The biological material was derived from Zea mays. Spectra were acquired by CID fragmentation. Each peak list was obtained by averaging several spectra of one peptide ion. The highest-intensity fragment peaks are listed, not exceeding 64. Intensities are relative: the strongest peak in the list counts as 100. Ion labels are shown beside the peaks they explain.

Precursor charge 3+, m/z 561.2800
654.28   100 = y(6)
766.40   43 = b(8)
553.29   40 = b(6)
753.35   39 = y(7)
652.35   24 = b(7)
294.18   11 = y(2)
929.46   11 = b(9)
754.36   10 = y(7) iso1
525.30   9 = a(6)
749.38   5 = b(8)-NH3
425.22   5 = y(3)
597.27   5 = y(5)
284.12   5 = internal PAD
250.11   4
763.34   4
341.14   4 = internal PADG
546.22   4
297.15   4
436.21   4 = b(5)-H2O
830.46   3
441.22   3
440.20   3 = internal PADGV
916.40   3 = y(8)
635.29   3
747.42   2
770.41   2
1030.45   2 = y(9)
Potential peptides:
#1 IPADGVVNYVGGDMFK, 99%
Formula: C76H116N18O23S; Calculated monoisotopic mass: 1680.8181 Da; Matched intensity: 91%; Backbone bonds with an ion: 8 of 15